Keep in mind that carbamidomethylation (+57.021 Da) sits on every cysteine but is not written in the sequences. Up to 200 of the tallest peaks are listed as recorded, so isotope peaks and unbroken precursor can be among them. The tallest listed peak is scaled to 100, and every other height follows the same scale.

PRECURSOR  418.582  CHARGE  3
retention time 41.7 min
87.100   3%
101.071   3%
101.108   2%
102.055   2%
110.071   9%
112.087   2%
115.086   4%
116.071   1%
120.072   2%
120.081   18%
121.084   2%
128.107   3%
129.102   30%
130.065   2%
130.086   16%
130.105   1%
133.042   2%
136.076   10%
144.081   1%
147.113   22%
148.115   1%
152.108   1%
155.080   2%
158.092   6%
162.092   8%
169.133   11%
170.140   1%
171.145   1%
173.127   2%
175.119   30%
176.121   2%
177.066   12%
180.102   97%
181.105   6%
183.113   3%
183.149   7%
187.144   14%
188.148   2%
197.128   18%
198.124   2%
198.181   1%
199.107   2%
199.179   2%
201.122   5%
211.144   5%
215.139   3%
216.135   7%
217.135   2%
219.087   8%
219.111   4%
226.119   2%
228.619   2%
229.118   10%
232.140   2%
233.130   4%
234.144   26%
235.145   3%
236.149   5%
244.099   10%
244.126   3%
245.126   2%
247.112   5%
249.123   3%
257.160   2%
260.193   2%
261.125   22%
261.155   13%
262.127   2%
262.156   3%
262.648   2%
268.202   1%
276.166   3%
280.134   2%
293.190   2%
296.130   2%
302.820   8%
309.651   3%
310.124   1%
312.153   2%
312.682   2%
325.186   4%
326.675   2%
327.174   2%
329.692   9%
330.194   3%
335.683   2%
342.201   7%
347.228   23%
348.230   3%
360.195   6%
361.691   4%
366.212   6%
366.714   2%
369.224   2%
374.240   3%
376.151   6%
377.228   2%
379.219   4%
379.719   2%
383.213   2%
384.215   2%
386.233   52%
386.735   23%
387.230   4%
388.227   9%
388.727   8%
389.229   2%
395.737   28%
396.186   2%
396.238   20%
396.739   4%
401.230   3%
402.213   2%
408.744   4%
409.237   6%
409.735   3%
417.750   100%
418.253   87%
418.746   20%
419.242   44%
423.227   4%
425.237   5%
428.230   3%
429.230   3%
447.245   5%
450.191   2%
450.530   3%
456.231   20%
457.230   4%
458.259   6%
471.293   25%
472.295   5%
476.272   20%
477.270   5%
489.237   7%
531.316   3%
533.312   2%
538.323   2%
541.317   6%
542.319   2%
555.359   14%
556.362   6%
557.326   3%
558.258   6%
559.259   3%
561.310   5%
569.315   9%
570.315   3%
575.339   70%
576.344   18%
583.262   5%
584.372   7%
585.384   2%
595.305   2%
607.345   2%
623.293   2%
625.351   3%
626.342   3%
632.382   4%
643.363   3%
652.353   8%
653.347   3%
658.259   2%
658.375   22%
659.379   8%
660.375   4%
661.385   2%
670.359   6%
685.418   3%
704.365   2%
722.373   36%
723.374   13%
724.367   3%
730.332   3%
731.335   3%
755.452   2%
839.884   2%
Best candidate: RQGNLTLPLNK
Conf.: probable
Molecular formula: C54H96N18O16; Calculated monoisotopic mass: 1252.7252 Da; Share of listed intensity explained: 14%; Bonds covered: 7 of 10; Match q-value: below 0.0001; From protein: NAD kinase 2, mitochondrial (Nadk2, Q8C5H8); Position in protein: 350-360; Organism: Mus musculus; Neutral mass: 1252.724 Da
Peak labels:
147.113 y1+
261.155 y2+
374.240 y3+
471.293 y4+
236.149 y4++
584.372 y5+
685.418 y6+
456.231 b4+
228.619 b4++
569.315 b5+
670.359 b6+
335.683 b6++
129.102 y1-H2O+
130.086 y1-NH3+
244.126 y2-NH3+
652.353 b6-H2O+
326.675 b6-H2O++
327.174 b6-NH3++
541.317 a5+
101.071 immonium Q
101.108 immonium K
112.087 immonium R-NH3
130.105 y1-H2O+ isotope
148.115 y1+ isotope
262.156 y2+ isotope
457.230 b4+ isotope
472.295 y4+ isotope
542.319 a5+ isotope
570.315 b5+ isotope

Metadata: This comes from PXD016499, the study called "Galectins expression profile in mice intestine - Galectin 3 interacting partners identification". The sample under study is from Mus musculus. Recorded for this sample: strain: C57BL/6; material: jejunum enterocytes. The proteins were cleaved with trypsin. Peptides were fragmented with HCD.